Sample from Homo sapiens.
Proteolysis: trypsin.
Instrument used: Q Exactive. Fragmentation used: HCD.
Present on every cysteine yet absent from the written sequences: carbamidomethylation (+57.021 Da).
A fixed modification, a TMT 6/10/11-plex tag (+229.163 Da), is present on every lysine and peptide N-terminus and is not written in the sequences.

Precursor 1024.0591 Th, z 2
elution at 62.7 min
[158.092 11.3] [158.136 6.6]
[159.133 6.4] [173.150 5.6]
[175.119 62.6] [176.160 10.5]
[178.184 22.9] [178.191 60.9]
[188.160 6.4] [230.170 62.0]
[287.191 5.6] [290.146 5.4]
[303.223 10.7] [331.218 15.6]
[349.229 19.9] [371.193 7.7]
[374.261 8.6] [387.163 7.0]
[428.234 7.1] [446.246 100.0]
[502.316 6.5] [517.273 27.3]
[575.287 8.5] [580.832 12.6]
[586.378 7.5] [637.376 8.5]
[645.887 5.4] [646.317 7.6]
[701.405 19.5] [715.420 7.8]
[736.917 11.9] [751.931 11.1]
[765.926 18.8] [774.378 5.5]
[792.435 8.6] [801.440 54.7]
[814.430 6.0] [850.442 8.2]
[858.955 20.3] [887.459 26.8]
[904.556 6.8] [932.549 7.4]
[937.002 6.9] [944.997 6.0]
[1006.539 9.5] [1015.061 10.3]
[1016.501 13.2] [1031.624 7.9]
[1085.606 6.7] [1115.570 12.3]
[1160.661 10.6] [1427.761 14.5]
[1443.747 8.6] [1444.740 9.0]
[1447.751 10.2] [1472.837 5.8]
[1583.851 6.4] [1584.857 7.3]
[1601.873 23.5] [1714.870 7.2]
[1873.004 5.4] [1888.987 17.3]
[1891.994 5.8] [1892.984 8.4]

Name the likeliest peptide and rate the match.
TN[Deamidated]EKVELQELNDR, probability 0.99

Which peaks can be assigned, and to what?
* 175.119 = y1
* 290.146 = y2
* 517.273 = y4
* 646.317 = y5
* 774.378 = y6
* 887.459 = y7
* 1016.501 = y8
* 1115.570 = y9
* 1472.837 = y10
* 736.917 = y10++
* 1601.873 = y11
* 801.440 = y11++
* 858.955 = y12++
* 331.218 = b1
* 446.246 = b2
* 575.287 = b3
* 932.549 = b4
* 1031.624 = b5
* 1160.661 = b6
* 580.832 = b6++
* 637.376 = b7++
* 701.405 = b8++
* 765.926 = b9++
* 1873.004 = b12
* 937.002 = b12++
* 158.092 = y1-NH3
* 387.163 = y3-NH3
* 1583.851 = y11-H2O
* 1584.857 = y11-NH3
* 792.435 = y11-H2O++
* 850.442 = y12-NH3++
* 428.234 = b2-H2O
* 303.223 = a1
* 904.556 = a4
* 1015.061 = prec-H2O++
* 371.193 = internal ELQ
* 586.378 = internal EKV
* 715.420 = internal EKVE
* 230.170 = intact tag

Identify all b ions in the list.
b1, b2, b3, b4, b5, b6, b7, b8, b9 and b12.

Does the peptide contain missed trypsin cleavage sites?
1 left uncut: after K4.

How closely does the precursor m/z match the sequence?
The calculated m/z equals 1024.0572; accordingly, the error equals +1.8 ppm.

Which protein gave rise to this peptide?
Vimentin (VIM, P08670), residues 101 to 113; number of other genes with the same peptide: 1.